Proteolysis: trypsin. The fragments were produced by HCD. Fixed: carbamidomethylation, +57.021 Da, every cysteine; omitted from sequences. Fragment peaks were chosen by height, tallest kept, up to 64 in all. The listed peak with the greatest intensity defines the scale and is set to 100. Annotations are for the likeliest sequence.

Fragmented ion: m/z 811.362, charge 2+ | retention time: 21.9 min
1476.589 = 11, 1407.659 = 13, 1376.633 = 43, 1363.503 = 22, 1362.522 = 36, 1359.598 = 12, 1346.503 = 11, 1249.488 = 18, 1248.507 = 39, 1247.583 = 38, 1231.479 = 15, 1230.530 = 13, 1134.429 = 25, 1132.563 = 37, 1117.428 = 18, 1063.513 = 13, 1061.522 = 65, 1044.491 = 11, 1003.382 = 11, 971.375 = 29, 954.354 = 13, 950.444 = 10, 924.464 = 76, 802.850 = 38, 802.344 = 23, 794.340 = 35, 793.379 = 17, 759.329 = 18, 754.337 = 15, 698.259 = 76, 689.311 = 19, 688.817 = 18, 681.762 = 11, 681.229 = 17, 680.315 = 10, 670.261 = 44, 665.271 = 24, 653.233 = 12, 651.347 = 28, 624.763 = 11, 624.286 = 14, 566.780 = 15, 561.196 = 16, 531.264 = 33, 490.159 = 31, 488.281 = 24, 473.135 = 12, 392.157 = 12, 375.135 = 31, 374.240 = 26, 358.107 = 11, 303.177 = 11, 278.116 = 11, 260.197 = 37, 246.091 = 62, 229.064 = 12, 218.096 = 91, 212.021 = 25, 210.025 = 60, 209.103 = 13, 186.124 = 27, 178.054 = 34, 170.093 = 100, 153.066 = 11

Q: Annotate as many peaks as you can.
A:
y2: 260.197
y3: 374.240
y4: 488.281
y5: 651.347
y7: 924.464
y8: 1061.522
y8 2+: 531.264
y9: 1132.563
y9 2+: 566.780
y10: 1247.583
y11: 1376.633
y11 2+: 688.817
y12 2+: 754.337
b2: 246.091
b3: 375.135
b4: 490.159
b5: 561.196
b6: 698.259
b8: 971.375
b9: 1134.429
b11: 1362.522
b11 2+: 681.762
y6-NH3: 794.340
y8-NH3: 1044.491
y11-NH3: 1359.598
b2-NH3: 229.064
b3-NH3: 358.107
b4-NH3: 473.135
b6-NH3: 681.229
b8-NH3: 954.354
a2: 218.096
a6: 670.261
parent-H2O 2+: 802.344
parent-NH3 2+: 802.850
internal AH: 209.103
internal YN: 278.116
internal YNN: 392.157

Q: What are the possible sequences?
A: {"NMEDAHICYNNLK": 0.99}